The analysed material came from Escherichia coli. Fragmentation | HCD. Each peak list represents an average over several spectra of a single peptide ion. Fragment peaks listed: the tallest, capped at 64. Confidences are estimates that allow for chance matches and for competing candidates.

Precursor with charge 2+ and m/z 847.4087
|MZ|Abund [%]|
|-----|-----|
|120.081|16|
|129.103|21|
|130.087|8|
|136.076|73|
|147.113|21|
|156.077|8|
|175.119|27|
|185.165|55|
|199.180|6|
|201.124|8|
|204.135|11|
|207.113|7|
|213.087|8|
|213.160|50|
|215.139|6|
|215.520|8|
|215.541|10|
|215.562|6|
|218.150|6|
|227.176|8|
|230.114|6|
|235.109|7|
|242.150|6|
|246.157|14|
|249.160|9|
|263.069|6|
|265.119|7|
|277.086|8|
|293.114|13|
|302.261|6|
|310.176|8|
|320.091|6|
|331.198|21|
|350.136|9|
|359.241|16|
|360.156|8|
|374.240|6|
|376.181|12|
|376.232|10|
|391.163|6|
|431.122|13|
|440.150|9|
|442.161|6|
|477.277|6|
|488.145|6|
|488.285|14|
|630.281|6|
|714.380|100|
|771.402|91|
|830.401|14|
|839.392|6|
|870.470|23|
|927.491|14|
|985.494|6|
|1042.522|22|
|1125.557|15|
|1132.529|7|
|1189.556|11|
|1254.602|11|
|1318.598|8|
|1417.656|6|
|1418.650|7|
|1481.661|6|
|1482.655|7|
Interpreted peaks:
  175.119 y1 +R
  246.157 y2 +A
  359.241 y3 +L
  488.285 y4 +E
  771.402 y6 +PE[+57.0215]
  870.470 y7 +V
  927.491 y8 +G
  1042.522 y9 +D
  1189.556 y10 +M[+15.9949]
  1318.598 y11 +E
  1481.661 y12 +Y
  213.160 b2 +VL
  1125.557 y10-CH4SO
  1254.602 y11-CH4SO
  1417.656 y12-CH4SO
  185.165 a2
  263.069 internal-M[+15.9949]D
  265.119 internal-YE-CO
  277.086 internal-EM[+15.9949]
  293.114 internal-YE
  320.091 internal-M[+15.9949]DG
  440.150 internal-YEM[+15.9949]
  136.076 Imm-Y
  1418.650 y12-CH4SO isotope
  1482.655 y12 isotope
Candidate peptides:
  VLYEM[+15.9949]DGVPE[+57.0215]ELAR: fairly high
  VLYEM[+15.9949]D[+57.0215]GVPEELAR: very low
The doubt is over which residue is modified.
Chemical formula: C73H116N18O26S; Monoisotopic mass: 1692.8029 Da; Share of listed intensity explained: 54%; Bond coverage: 11 of 13; From protein: Large ribosomal subunit protein uL16 (rplP, P0ADY7); Species: Escherichia coli; Residues the ladder does not order: V1-L2, P9-E10